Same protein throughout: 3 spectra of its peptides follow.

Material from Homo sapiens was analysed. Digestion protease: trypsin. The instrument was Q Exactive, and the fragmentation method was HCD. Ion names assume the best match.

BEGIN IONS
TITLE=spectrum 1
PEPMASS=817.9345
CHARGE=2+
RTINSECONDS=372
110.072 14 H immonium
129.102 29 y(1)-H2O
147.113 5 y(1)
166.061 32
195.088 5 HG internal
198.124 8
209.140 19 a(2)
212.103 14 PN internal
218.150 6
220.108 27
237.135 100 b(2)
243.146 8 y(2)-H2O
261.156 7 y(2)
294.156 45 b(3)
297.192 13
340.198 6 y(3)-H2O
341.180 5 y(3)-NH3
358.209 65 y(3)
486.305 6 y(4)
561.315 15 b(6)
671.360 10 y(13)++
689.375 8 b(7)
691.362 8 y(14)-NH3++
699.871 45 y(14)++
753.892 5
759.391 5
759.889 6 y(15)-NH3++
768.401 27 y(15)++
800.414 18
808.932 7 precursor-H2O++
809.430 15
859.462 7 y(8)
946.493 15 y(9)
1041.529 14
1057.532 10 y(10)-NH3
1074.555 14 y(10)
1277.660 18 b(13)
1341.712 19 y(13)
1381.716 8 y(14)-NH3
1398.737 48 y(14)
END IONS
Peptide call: VHGPGIQSGTTNKPNK (0.99)

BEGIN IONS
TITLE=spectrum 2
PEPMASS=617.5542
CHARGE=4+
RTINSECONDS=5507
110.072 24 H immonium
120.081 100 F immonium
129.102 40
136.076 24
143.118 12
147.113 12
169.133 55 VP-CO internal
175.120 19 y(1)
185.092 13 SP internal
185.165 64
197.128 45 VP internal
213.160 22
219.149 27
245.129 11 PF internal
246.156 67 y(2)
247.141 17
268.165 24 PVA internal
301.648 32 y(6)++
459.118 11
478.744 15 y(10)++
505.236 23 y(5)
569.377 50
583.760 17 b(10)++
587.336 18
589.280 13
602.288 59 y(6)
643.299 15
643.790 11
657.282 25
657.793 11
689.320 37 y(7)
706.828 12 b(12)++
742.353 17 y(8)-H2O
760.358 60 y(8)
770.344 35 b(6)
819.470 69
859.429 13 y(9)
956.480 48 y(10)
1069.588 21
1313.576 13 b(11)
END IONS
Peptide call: FNEEHIPDSPFVVPVASPSGDAR (0.99)

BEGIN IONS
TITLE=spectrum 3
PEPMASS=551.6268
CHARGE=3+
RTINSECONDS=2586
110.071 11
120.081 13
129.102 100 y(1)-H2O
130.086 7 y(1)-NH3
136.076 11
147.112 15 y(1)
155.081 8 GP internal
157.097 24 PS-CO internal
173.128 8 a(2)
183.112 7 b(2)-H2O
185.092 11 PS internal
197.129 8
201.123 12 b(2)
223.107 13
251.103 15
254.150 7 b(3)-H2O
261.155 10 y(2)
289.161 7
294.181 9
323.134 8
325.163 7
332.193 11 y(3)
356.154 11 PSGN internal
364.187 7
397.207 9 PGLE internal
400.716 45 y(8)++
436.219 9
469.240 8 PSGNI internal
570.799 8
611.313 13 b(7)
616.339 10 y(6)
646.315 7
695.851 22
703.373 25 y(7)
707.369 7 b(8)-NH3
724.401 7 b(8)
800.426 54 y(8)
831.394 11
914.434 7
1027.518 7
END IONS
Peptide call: VTAQGPGLEPSGNIANK (0.99)

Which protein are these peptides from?
Filamin-A (FLNA, P21333).